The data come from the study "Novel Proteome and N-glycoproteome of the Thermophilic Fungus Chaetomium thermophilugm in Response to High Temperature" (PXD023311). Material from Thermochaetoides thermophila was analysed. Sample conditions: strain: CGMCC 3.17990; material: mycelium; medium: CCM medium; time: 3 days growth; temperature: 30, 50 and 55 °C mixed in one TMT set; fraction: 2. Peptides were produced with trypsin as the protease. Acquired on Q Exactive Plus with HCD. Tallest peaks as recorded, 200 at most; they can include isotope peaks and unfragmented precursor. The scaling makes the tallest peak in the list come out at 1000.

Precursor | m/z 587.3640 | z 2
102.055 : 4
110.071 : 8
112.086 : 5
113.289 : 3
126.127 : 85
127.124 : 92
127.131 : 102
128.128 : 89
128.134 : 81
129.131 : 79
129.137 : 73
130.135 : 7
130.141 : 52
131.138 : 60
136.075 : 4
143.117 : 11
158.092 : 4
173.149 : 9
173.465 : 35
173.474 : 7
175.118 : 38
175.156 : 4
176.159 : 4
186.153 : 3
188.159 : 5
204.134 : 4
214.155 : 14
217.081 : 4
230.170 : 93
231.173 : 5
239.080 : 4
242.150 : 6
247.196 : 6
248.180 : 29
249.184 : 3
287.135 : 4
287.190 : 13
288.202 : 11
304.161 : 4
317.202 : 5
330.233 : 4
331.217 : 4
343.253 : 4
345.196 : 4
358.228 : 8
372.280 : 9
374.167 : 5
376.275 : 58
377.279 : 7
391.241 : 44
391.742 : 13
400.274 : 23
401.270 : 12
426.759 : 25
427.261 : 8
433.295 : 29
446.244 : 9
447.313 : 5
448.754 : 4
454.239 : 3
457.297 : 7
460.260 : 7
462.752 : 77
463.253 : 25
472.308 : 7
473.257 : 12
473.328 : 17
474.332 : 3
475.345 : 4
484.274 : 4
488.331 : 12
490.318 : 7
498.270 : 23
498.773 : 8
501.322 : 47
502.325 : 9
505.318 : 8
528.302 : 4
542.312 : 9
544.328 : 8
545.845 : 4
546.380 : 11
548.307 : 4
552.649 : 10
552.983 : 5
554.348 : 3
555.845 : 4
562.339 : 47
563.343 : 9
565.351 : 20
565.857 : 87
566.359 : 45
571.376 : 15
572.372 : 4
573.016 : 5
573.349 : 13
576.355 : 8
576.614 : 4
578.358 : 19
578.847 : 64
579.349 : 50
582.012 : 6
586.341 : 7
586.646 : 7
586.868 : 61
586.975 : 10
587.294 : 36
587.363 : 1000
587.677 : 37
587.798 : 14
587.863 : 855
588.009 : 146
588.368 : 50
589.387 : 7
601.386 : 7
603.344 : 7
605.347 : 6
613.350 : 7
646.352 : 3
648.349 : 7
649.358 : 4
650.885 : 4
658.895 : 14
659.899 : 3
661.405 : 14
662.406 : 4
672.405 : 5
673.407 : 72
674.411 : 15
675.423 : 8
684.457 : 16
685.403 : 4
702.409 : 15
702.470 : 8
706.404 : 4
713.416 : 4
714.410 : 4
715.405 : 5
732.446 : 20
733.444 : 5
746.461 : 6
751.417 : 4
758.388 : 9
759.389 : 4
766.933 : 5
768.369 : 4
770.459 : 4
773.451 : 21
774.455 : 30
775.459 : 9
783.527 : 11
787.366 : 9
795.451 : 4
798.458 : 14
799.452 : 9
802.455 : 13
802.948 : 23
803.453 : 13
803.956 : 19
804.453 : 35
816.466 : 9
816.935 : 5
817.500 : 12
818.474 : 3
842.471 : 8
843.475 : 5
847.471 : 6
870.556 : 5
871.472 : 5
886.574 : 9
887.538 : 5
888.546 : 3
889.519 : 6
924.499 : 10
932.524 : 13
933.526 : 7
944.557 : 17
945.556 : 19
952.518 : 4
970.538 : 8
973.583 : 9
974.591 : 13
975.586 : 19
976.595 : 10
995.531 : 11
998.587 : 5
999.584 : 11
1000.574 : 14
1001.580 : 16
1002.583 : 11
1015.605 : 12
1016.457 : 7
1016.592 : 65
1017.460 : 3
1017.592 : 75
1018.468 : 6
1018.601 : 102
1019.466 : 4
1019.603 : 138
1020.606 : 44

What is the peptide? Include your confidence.
[TMT6plex]-GLTPAEK[TMT6plex] [99%]

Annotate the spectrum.
parent++ 587.363; parent++ iso1 587.863; reporter 127.131; cleaved tag 230.170; reporter 127.124; reporter 128.128; reporter 126.127; reporter 128.134; reporter 129.131; reporter 129.137; y4 673.407; parent-NH3++ 578.847; reporter 131.138; y1 376.275; reporter 130.141; parent++ iso2 588.368; parent-NH3++ iso1 579.349; b3 501.322; y5 774.455; b2 400.274; parent-H2O++ 578.358; a3 473.328; y4 iso1 674.411; b6 798.458; b1 287.190; y5 iso1 775.459; b3 iso1 502.325; a2 372.280; y2 505.318; y3 576.355; reporter 130.135; y1 iso1 377.279; y6 887.538; cleaved tag iso1 231.173; imm. E 102.055; a6 770.459; a3 iso1 474.332; y6 iso1 888.546